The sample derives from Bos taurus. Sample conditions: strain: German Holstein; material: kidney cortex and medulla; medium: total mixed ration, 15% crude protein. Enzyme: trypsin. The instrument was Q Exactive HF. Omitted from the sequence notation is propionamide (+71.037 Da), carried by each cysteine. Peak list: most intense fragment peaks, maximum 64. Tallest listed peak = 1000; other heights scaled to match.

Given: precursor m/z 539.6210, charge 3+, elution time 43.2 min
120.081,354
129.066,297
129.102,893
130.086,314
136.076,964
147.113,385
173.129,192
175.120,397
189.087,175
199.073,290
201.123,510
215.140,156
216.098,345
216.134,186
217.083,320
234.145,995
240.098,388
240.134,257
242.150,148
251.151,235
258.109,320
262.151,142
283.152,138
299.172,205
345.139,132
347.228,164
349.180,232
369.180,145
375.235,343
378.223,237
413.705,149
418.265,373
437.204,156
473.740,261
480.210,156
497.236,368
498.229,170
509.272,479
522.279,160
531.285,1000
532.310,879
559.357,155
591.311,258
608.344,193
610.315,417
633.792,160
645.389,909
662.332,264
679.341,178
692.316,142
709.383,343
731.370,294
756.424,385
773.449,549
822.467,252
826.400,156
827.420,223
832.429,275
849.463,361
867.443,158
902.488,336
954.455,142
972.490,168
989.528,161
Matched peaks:
y1	147.11
y2	234.15
y3	347.23
y4	418.27
y5	532.31
y6	645.39
y7	773.45
y8	902.49
y9	989.53
y1-H2O	129.10
y1-NH3	130.09
y2-H2O	216.13
y4-NH3++	201.12
y7-NH3	756.42
y7-H2O++	378.22
y9-NH3	972.49
b2-H2O	240.13
b3-H2O	369.18
b4-H2O	497.24
b4-NH3	498.23
b5-H2O	610.32
b6-H2O++	349.18
b7-H2O	826.40
b7-H2O++	413.71
b8-H2O	954.46
internal-SE-CO	189.09
internal-SE-H2O	199.07
internal-SE	217.08
internal-EQ-H2O	240.10
internal-QI	242.15
internal-EQ	258.11
internal-LNA	299.17
internal-SEQ	345.14
Hits:
- EKEQISEQLNALSK: very strong
PTMs: none | Precursor error: -0.3 ppm | Share of listed intensity explained: 56% | Cleavages seen: 9 of 13 | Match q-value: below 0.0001 | From protein: Microtubule actin crosslinking factor 1 (MACF1, A0AAA9T0L5)